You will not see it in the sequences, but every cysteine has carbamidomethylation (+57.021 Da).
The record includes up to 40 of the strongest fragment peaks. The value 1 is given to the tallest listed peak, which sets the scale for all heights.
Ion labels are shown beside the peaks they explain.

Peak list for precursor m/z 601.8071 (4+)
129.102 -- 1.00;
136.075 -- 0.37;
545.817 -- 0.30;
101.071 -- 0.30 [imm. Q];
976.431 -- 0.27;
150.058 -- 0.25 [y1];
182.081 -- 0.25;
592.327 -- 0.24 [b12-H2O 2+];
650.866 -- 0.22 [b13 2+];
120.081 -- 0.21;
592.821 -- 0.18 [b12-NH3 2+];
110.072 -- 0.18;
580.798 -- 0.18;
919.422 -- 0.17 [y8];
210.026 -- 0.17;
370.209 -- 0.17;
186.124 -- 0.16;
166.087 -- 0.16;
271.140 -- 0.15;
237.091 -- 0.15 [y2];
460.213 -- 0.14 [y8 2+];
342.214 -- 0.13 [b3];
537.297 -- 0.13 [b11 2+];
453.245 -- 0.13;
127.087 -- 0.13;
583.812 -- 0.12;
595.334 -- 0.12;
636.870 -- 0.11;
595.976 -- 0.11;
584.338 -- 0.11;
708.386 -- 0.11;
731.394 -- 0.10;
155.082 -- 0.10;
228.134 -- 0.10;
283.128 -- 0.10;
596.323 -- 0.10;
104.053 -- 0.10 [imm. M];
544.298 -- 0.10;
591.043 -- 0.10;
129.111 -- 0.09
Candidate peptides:
- VKNTSKGTVTGQVQGPEDKVNSM (good)
Mods: none
Precursor mass error: -2.9 ppm
Share of listed intensity explained: 27%
Backbone bonds with an ion: 6 of 22
Precursor neutral mass: 2403.199 Da
Termini: one end was not made by the enzyme

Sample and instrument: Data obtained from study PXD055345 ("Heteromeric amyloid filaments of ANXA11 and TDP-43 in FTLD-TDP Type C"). Material from Homo sapiens was analysed. Sarkosyl-insoluble filaments were extracted from cortex of individuals with FTLD-TDP Type C and analysed by chymotryptic peptide mass spectrometry. The aim was to identify the proteins that make up the filaments, including ANXA11 together with TDP-43. Runs are STAGE-tip peptide fractions from two individuals. Recorded for this sample: material: prefrontal cortex, sarkosyl-insoluble filament extract; clinical group: FTLD-TDP type C; extract: sarkosyl-insoluble, chymotrypsin digest; fraction: 4. The protein sample was treated with chymotrypsin for digestion. These are HCD spectra acquired on Q Exactive Plus.